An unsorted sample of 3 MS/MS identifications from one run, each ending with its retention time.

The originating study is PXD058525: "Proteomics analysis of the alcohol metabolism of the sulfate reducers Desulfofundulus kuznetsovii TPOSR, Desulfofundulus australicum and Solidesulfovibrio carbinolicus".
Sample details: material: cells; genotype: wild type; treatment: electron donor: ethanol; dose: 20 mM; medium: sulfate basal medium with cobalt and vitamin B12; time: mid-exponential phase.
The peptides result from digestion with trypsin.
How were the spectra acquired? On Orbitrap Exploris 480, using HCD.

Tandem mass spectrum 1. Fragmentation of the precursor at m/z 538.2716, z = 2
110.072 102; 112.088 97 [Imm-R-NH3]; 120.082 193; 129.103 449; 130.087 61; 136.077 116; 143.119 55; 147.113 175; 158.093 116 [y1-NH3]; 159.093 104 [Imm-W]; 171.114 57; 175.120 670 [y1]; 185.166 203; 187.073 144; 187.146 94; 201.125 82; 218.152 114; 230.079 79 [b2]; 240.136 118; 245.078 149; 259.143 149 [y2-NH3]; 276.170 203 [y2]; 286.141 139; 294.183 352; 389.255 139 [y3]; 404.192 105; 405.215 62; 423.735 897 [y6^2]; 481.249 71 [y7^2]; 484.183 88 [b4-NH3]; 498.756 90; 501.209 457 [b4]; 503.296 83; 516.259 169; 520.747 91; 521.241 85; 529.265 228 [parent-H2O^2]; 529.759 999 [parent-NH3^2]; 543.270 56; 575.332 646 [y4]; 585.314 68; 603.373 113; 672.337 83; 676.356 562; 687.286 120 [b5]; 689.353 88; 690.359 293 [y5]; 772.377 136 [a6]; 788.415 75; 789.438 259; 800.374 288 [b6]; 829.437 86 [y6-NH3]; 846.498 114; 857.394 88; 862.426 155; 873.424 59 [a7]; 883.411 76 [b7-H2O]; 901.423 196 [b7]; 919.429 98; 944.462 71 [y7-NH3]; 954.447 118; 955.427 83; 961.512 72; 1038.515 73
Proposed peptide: NDRDWLTR (0.99)
RT: 16.5 min

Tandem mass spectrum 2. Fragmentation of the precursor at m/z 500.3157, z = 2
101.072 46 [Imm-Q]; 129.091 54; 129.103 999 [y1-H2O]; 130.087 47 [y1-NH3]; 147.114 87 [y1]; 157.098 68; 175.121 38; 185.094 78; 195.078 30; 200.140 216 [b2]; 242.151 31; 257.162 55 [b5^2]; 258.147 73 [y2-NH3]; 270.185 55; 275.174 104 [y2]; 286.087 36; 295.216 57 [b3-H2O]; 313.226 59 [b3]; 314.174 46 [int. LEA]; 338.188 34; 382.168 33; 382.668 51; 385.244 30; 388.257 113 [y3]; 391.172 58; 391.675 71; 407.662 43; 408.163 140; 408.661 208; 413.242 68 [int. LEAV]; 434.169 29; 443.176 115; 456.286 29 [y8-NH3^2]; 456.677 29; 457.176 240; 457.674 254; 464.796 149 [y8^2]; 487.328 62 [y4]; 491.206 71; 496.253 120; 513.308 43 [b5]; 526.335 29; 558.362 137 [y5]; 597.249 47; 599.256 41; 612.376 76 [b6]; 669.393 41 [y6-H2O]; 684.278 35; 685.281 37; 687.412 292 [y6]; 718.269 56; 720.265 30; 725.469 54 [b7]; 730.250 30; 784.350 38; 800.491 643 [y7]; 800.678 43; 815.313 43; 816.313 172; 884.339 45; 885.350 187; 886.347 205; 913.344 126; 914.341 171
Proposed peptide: AKLEAVLQK (0.99)
RT: 12.6 min

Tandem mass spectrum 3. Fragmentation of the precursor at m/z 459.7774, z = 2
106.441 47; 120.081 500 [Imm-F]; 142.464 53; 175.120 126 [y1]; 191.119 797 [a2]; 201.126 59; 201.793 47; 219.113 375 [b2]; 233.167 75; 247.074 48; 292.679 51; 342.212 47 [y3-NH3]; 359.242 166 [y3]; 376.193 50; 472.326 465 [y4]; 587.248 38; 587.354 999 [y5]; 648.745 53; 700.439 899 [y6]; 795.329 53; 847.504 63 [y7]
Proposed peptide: AFIDILAR (0.99)
RT: 33.0 min